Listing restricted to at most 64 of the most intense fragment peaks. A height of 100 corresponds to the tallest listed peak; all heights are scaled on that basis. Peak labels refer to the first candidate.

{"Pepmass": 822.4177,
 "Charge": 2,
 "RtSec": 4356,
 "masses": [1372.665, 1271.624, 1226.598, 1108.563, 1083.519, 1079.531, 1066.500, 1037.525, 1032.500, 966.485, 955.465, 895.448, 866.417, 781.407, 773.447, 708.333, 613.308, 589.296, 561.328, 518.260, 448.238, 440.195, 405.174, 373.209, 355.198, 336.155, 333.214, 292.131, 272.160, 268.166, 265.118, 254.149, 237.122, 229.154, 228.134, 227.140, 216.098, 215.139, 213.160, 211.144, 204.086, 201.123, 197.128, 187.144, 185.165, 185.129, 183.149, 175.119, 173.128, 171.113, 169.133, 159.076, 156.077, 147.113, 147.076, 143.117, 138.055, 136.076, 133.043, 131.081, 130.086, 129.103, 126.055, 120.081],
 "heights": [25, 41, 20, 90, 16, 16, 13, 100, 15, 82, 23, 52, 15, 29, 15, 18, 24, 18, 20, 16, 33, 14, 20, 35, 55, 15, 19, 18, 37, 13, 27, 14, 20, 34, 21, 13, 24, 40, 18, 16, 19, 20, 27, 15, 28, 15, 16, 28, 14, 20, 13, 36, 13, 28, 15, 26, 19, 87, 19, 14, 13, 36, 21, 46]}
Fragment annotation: 147.113 [y1], 333.214 [y3], 448.238 [y4], 561.328 [y5], 781.407 [y7], 895.448 [y8], 966.485 [y9], 1037.525 [y10], 1108.563 [y11], 1271.624 [y12], 1372.665 [y13], 159.076 [b2], 272.160 [b3], 373.209 [b4], 1083.519 [b11], 129.103 [y1-H2O], 130.086 [y1-NH3], 229.154 [y2-NH3], 254.149 [b3-H2O], 355.198 [b4-H2O], 518.260 [b5-H2O], 589.296 [b6-H2O], 131.081 [a2], 185.129 [int. AL], 187.144 [int. LT-CO], 197.128 [int. LT-H2O], 215.139 [int. LT], 237.122 [int. TY-CO], 265.118 [int. TY], 336.155 [int. TYA], 136.076 [imm Y]
Candidate peptides: {"SALTYAAANGYIDSVK": "secure, 99%"}
Modifications: none; Molecular formula: C73H114N18O25; Monoisotopic mass: 1642.8203 Da; Bond coverage: 12 of 15; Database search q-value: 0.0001; Species: Giardia intestinalis

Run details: The sample under study is from Giardia lamblia ATCC 50803. Sample details: material: trophozoite cells; medium: TYI-S-33; strain: WB-C6; genotype: parental, metronidazole sensitive. The protease used was trypsin. MS instrument: Q Exactive Plus | fragmentation: HCD.